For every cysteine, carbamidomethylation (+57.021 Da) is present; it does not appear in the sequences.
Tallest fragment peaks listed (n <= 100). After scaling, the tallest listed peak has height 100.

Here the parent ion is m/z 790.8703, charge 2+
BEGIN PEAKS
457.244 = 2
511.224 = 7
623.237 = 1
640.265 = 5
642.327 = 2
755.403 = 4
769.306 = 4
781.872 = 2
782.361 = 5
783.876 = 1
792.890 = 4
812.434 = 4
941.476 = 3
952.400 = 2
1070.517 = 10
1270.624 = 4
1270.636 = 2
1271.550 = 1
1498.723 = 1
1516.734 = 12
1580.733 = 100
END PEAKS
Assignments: {"y3 +FYK": 457.244, "y5 +NA": 642.327, "y6 +L": 755.403, "y7 +G": 812.434, "y8 +E": 941.476, "y9 +E": 1070.517, "y10 +K(lac)": 1270.636, "b3 +M(ox)YK(lac)": 511.224, "b4 +E": 640.265, "b5 +E": 769.306, "b10": 1271.550, "b4-17": 623.237, "prec-18^2+": 781.872, "prec-17^2+": 782.361, "prec": 1580.733}
Best candidate: M(ox)YK(lac)EEGLNAFYK (75%)
Precursor neutral mass: 1579.726 Da

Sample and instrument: The sample comes from Mus musculus. Experimental condition: material: kidney. The peptides come from proteins digested with trypsin. Instrument: timsTOF Pro. Where isotope peaks gave a fragment's charge, it was converted to its singly charged m/z.